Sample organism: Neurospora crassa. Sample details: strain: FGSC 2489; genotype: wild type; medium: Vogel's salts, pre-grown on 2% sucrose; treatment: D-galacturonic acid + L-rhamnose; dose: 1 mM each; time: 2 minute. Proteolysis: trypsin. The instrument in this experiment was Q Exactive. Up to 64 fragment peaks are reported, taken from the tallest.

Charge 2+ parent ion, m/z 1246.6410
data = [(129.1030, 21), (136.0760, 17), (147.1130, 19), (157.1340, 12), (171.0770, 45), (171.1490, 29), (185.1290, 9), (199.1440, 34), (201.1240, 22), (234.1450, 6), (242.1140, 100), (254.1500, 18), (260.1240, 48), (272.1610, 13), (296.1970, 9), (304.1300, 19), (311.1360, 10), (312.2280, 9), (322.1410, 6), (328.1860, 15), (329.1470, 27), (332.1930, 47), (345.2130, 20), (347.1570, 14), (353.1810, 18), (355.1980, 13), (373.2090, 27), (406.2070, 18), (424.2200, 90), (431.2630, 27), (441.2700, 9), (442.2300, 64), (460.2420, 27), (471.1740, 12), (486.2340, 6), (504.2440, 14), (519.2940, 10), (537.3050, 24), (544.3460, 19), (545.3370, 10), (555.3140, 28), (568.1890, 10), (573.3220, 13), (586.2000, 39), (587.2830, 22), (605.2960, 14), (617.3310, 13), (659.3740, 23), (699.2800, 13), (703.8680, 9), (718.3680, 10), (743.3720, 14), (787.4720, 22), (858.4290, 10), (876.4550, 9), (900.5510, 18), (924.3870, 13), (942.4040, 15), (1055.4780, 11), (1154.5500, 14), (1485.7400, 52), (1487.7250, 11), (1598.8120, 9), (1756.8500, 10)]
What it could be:
#1 STAISLYGTLPDEEDIKDIVGQK, probability 0.99
PTMs: none
Elemental formula: C109H178N26O40
Monoisotopic mass: 2491.2694 Da
Precursor mass error: -0.8 ppm
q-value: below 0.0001
Protein's organism: Neurospora crassa
Order not shown by the fragments: S1-A3, Y7-T9, P11-D15, G21-Q22
Interpreted peaks:
ion	m/z
b3-H2O	242.1140
b5-H2O	442.2300
y13	1485.7400
b3	260.1240
y3	332.1930
b2-H2O	171.0770
int. PDEED	586.2000
b6-H2O	555.3140
b4	373.2090
y4	431.2630
b5	460.2420
y6	659.3740
y7	787.4720
int. IS	201.1240
y1-H2O	129.1030
a4	345.2130
y1	147.1130
y5	544.3460
int. YGT-H2O	304.1300
y8	900.5510
int. AIS-H2O	254.1500
imm(Y)	136.0760
int. DIV	328.1860
y13^2	743.3720
b4-H2O	355.1980
b6	573.3220
int. AIS	272.1610
int. PDEEDI	699.2800
int. AI-CO	157.1340
int. PDEE	471.1740
b7-H2O	718.3680
int. AI	185.1290
y14	1598.8120
b9-H2O	876.4550
int. YGT	322.1410